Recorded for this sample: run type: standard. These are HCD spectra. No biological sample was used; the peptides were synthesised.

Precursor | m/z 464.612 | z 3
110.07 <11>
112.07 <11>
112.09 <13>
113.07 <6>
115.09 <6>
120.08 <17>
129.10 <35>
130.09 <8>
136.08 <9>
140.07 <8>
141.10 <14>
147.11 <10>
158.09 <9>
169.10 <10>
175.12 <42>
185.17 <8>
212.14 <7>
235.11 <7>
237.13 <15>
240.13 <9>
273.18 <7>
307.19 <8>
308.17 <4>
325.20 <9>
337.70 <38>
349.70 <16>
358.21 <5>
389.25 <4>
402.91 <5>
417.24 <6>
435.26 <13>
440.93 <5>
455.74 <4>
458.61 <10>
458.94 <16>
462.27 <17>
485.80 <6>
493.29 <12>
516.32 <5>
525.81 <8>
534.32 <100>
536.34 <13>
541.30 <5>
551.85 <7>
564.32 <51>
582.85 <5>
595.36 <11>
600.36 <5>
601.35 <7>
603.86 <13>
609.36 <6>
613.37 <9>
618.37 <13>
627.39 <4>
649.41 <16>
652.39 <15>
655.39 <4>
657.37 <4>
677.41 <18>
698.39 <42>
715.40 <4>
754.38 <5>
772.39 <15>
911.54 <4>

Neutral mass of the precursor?
1390.814 Da, found by subtracting 1.00728 from the m/z and multiplying the difference by 3.

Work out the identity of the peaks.
175.12  y1
462.27  y4
618.37  y5
358.21  y6^2
485.80  y9^2
534.32  y10^2
440.93  y12^3
169.10  b2
325.20  b3
493.29  b5
564.32  b6
677.41  b7
609.36  b12^2
158.09  y1-NH3
600.36  y5-H2O
601.35  y5-NH3
698.39  y6-NH3
349.70  y6-NH3^2
525.81  y10-NH3^2
603.86  y11-NH3^2
652.39  y12-NH3^2
307.19  b3-H2O
308.17  b3-NH3
141.10  a2
649.41  a7
458.61  parent-H2O^3
458.94  parent-NH3^3
240.13  internal PAA
112.09  R-NH3 immonium

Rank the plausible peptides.
APRPAALPRSLSR (prob. 0.99)